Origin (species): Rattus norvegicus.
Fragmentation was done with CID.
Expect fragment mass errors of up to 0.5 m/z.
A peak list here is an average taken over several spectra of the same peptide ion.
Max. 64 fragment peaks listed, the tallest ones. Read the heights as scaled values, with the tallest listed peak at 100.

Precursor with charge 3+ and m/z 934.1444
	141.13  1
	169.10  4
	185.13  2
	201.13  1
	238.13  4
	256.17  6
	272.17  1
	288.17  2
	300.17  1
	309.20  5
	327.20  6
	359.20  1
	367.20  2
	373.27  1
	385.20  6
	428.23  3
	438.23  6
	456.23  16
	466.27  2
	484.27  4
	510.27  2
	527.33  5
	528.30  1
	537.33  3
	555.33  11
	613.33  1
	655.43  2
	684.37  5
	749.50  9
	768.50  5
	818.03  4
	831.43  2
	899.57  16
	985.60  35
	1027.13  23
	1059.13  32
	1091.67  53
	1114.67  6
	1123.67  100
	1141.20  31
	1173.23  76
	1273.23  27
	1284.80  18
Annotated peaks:
373.27  y3 +PTR
768.50  y14++
818.03  y15++ +V
899.57  y16++ +Y
985.60  y18++ +TA
1059.13  y19++ +M[+15.9949]
1123.67  y20++ +E
749.50  y20+++
1173.23  y21++ +V
1273.23  y23++ +AE
169.10  b2 +AP
256.17  b3 +S
327.20  b4 +A
456.23  b5 +E
555.33  b6 +V
684.37  b7 +E
831.43  b8 +M[+15.9949]
1114.67  y20-H2O++
238.13  b3-H2O
309.20  b4-H2O
438.23  b5-H2O
537.33  b6-H2O
141.13  a2
428.23  a5
527.33  a6
First choice: APSAEVEM[+15.9949]TAYVLLAYLTSASSRPTR, 0.90
Modified residues: oxidation on M8
Formula: C122H198N32O41S
Theoretical neutral mass: 2799.4113 Da
Bonds covered: 11 of 25
Source protein: Alpha-1-macroglobulin (A1m, Q63041)
Position in protein: 1219-1244
Organism: Rattus norvegicus
Order taken from the database: A1-P2, T9-A10, L13-R23, P24-R26